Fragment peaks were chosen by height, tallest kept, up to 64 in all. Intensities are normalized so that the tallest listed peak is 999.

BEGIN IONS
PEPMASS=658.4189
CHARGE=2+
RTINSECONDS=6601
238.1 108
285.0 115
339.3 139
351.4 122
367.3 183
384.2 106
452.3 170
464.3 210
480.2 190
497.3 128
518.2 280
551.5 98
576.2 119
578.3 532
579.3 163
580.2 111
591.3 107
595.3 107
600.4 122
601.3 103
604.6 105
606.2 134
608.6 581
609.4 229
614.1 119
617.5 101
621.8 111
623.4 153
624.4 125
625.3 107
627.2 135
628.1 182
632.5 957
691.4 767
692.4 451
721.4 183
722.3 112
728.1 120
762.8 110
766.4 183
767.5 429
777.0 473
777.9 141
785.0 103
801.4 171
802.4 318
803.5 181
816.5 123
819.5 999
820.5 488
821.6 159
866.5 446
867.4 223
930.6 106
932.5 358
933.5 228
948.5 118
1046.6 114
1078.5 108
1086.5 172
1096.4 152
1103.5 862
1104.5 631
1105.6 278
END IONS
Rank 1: VLGNLQLNLLSK[Label:2H(4)] [confident]
PTMs: a SILAC label on K12; Formula: C59H102[2H]4N16O17; Theoretical neutral mass: 1314.8173 Da; Share of listed intensity explained: 48%; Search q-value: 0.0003; Organism: Homo sapiens; Order taken from the database: V1-L2, S11-K12
Annotated peaks:
y2+ 238.1
b4+ 384.2
y4+ 464.3
b5-NH3+ 480.2
b5+ 497.3
y5+ 578.3
y5+ 13C 579.3
y6+ 691.4
y6+ 13C 692.4
b7-NH3+ 721.4
b7-NH3+ 13C 722.3
y7-H2O+ 801.4
y7-NH3+ 802.4
y7-NH3+ 13C 803.5
y7+ 819.5
y7+ 13C 820.5
y8+ 932.5
y8+ 13C 933.5
b9-NH3+ 948.5
y9+ 1046.6
b10+ 1078.5
y10+ 1103.5
y10+ 13C 1104.5

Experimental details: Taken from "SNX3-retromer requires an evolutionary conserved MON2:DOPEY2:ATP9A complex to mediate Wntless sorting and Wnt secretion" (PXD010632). organism=Homo sapiens. The sample: strain: RPE-1; material: cell lysate; extract: GFP nanotrap immunoprecipitation; silac channels: GFP (light), GFP-SNX3 (medium), GFP-SNX12 (heavy). Enzyme: trypsin. Fragmentation was carried out by CID, with LTQ Orbitrap Velos as the instrument. Fragment m/z values are accurate only to about 0.5.